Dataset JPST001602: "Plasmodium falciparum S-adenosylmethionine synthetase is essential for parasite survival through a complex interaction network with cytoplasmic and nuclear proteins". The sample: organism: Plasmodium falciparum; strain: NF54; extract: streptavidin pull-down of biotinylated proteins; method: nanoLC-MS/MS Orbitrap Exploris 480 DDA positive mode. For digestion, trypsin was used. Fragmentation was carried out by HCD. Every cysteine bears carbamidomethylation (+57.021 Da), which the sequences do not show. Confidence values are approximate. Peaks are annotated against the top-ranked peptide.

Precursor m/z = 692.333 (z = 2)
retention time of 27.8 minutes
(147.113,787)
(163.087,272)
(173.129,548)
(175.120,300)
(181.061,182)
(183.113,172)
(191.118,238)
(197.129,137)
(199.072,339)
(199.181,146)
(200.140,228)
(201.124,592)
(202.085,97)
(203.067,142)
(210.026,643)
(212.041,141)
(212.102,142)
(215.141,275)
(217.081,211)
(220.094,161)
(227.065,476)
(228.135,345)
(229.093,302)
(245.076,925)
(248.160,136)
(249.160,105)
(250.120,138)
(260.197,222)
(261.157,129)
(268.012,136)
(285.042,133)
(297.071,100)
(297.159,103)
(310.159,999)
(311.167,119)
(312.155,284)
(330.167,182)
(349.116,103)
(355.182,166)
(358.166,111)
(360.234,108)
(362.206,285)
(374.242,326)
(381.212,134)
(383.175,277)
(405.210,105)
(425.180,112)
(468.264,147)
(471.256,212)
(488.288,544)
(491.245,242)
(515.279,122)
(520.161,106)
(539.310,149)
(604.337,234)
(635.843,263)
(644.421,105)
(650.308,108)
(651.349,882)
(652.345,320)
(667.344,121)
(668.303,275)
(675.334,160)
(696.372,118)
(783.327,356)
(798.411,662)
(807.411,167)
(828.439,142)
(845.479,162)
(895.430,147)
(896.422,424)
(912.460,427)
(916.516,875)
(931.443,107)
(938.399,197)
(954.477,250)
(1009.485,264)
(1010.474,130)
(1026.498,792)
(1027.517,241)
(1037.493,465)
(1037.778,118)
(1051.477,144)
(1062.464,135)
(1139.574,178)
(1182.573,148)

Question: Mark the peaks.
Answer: 147.113 (y1 +K) | 260.197 (y2 +L) | 374.242 (y3 +N) | 488.288 (y4 +N) | 651.349 (y5 +Y) | 798.411 (y6 +F) | 912.460 (y7 +N) | 1026.498 (y8 +N) | 1139.574 (y9 +I) | 245.076 (b2 +ED) | 358.166 (b3 +I) | 471.256 (y4-NH3) | 895.430 (y7-NH3) | 1009.485 (y8-NH3) | 227.065 (b2-H2O) | 217.081 (a2) | 330.167 (a3) | 425.180 (int NFY)

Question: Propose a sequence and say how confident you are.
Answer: EDINNFYNNLK (confidence 0.99)

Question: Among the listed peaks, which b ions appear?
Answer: b2 and b3.

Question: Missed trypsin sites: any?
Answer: No.

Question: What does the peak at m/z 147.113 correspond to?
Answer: What appears at m/z 147.113 is y1, namely the last residue (K), charge 1+.